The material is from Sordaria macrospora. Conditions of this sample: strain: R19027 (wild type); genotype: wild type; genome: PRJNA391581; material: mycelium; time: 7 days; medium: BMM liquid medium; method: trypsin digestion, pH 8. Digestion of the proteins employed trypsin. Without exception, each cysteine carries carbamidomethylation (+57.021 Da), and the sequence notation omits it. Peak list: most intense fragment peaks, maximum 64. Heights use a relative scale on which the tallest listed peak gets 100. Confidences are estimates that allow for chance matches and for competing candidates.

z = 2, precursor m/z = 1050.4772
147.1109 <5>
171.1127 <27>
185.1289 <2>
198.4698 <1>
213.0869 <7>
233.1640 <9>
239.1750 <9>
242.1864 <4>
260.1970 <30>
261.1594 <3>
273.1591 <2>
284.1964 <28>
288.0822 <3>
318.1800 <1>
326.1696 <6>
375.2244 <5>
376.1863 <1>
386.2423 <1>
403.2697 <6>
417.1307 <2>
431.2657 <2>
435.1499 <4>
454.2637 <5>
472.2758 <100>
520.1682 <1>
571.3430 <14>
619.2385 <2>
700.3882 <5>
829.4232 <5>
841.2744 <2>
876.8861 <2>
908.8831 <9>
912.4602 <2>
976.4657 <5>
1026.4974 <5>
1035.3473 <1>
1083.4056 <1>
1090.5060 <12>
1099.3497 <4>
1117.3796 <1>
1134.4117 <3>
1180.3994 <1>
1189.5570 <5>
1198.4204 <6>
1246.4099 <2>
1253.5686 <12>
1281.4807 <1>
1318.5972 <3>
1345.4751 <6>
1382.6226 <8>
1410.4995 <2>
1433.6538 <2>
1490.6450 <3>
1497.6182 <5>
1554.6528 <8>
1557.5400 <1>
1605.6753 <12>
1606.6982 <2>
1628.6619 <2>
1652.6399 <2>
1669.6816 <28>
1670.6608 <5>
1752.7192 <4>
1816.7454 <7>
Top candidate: VALFN[Deamidated]GDEYNM[Oxidation]EEVPDLK - secure, 99%
Mods: deamidation on N5 and oxidation on M11; Calculated mass: 2098.9405 Da; Error: -0.3 ppm; Bonds covered: 16 of 17; Source protein: tyrosinase (SMACR_01459, A0A8S8ZTB1); Location: 685-702; Measured neutral mass: 2098.940 Da; Stretches of unproven order: V1-A2
Annotated peaks: 147.11: y1, 171.11: b2, 185.13: internal AL, 213.09: internal PD, 233.16: internal LF-CO, 242.19: y2-H2O, 260.20: y2, 261.16: internal LF, 284.20: b3, 288.08: internal N[Deamidated]GD, 326.17: internal EVP, 375.22: y3, 376.19: internal LFN[Deamidated], 403.27: a4, 431.27: b4, 435.15: internal FN[Deamidated]GD, 454.26: y4-H2O, 472.28: y4, 520.17: internal NM[Oxidation]EE, 571.34: y5, 700.39: y6, 829.42: y7, 876.89: y15-CH4SO^2, 908.88: y15^2, 912.46: y8-CH4SO, 976.47: y8, 1090.51: y9, 1253.57: y10, 1382.62: y11, 1497.62: y12, 1554.65: y13, 1628.66: b14, 1652.64: y14-NH3, 1669.68: y14, 1816.75: y15